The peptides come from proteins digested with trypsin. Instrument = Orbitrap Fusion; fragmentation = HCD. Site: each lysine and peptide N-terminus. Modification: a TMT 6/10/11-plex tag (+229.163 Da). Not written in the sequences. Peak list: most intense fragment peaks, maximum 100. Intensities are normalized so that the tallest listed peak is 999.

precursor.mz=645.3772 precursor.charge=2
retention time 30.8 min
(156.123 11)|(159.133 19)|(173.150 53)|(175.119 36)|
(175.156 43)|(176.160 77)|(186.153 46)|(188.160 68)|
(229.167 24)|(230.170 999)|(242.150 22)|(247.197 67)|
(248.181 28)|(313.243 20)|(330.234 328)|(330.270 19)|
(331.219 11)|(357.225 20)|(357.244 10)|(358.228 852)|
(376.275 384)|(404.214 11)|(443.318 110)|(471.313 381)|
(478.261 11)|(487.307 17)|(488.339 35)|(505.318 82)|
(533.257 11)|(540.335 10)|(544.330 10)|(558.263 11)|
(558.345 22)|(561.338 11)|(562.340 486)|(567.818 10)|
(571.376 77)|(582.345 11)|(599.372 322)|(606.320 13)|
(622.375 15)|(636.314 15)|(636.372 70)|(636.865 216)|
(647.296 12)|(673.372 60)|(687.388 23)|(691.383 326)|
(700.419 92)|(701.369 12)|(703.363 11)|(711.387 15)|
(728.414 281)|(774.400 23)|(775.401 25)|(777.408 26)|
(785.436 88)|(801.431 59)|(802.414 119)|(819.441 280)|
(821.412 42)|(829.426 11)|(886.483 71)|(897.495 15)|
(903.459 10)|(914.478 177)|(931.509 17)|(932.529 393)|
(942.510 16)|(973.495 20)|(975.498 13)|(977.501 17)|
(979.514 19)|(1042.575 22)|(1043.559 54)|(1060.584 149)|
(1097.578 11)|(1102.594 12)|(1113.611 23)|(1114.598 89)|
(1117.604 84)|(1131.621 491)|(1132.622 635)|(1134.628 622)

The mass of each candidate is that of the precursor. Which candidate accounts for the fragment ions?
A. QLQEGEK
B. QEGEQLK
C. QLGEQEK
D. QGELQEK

A, sequence QLQEGEK. Matching b and y ions: 12 for A, 4 for B, 8 for C and 6 for D.

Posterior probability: 99%
Peak annotations:
| m/z | ion |
|---|---|
| 376.275 | y1 |
| 505.318 | y2 |
| 562.340 | y3 |
| 691.383 | y4 |
| 819.441 | y5 |
| 932.529 | y6 |
| 358.228 | b1 |
| 471.313 | b2 |
| 599.372 | b3 |
| 728.414 | b4 |
| 785.436 | b5 |
| 914.478 | b6 |
| 487.307 | y2-H2O |
| 544.330 | y3-H2O |
| 673.372 | y4-H2O |
| 801.431 | y5-H2O |
| 802.414 | y5-NH3 |
| 582.345 | b3-NH3 |
| 711.387 | b4-NH3 |
| 330.234 | a1 |
| 443.318 | a2 |
| 571.376 | a3 |
| 700.419 | a4 |
| 886.483 | a6 |
| 636.372 | prec-H2O 2+ |
| 636.865 | prec-NH3 2+ |
| 242.150 | int. LQ |
| 230.170 | cleaved tag |